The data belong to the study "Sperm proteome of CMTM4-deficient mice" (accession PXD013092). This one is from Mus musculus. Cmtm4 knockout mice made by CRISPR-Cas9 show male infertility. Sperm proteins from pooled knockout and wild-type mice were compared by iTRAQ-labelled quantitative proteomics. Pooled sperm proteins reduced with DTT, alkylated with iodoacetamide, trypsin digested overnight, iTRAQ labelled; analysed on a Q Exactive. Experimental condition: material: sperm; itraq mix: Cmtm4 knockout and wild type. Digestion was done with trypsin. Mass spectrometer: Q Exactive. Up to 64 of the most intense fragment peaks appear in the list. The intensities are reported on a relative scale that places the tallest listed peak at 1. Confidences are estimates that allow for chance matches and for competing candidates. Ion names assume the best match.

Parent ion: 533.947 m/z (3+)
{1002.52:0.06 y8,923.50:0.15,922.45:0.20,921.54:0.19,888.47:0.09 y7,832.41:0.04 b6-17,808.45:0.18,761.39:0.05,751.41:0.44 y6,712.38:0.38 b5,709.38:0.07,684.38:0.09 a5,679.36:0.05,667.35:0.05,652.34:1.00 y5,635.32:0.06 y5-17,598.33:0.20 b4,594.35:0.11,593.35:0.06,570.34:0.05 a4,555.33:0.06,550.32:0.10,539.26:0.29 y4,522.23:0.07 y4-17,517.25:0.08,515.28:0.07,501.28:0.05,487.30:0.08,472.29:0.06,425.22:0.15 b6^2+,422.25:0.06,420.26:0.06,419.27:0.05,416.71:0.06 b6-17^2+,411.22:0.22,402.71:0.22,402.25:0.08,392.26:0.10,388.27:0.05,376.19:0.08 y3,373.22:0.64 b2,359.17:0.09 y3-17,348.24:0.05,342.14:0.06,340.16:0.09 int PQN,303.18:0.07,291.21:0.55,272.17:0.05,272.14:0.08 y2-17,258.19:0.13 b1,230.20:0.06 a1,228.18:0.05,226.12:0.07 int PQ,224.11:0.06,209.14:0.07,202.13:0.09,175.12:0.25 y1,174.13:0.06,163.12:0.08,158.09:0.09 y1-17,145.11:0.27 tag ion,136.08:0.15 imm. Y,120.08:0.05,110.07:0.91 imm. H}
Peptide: [+144.1021]-LDPQNHVLYSNR, 99%
Modified residues: an iTRAQ 4-plex tag on the N-terminus; Formula: C67[13C]3H110N21[15N]O21; Taxon: Mus musculus